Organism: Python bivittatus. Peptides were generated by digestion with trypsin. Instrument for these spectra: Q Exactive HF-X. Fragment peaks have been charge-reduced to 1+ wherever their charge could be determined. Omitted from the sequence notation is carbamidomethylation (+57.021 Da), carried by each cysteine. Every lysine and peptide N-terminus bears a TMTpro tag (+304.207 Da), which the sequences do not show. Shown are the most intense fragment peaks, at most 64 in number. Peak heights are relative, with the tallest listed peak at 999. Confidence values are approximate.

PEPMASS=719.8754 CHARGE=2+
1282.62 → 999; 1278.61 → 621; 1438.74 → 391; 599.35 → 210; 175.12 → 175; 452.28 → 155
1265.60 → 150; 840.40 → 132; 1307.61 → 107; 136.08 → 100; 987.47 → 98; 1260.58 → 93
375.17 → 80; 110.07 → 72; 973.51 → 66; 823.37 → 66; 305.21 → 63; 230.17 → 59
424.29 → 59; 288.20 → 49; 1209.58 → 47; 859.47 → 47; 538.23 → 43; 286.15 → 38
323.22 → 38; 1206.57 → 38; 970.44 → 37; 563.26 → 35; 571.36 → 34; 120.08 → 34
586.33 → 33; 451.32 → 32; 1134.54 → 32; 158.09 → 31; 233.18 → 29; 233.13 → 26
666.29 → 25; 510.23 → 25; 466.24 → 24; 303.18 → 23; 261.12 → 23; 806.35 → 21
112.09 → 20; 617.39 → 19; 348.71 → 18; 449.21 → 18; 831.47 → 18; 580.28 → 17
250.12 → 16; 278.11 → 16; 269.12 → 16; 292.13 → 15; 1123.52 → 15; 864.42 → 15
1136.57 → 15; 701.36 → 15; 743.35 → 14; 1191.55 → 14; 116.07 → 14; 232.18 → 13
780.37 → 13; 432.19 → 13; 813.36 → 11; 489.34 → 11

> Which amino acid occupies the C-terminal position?
Arginine, symbol R.

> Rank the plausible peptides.
FFPYNYQR [confident, 99%]

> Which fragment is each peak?
175.12  y1
303.18  y2
466.24  y3
580.28  y4
743.35  y5
840.40  y6
987.47  y7
452.28  b1
599.35  b2
859.47  b4
973.51  b5
1136.57  b6
158.09  y1-NH3
286.15  y2-NH3
449.21  y3-NH3
563.26  y4-NH3
823.37  y6-NH3
970.44  y7-NH3
424.29  a1
571.36  a2
831.47  a4
1438.74  parent
375.17  int PYN
538.23  int PYNY
666.29  int PYNYQ
112.09  Imm-R-NH3
120.08  Imm-F
136.08  Imm-Y
305.21  tag ion